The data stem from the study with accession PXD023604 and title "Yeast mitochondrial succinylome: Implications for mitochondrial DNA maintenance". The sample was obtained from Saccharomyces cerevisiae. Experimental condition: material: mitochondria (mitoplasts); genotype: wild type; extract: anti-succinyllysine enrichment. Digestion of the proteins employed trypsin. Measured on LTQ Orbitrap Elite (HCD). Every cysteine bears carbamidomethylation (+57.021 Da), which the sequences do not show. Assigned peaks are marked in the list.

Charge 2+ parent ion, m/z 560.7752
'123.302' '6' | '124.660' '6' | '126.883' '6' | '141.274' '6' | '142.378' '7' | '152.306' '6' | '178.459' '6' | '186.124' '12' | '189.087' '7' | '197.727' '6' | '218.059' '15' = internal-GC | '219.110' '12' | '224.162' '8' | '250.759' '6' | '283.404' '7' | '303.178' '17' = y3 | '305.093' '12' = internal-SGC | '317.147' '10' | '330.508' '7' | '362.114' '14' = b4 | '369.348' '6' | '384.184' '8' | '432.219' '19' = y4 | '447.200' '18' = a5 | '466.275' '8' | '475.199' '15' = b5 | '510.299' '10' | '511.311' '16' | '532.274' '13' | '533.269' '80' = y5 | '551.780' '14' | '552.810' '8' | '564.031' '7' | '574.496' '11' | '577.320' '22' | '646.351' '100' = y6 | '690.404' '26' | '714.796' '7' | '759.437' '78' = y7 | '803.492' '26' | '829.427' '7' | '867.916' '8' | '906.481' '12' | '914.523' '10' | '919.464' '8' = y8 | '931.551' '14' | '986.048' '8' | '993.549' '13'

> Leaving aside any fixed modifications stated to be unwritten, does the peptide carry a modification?
Negative.

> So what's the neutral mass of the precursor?
1119.536 Da, found by subtracting 1.00728 from the m/z and multiplying the difference by 2.

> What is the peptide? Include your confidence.
GSGCLITEGAR
Match probability: 99%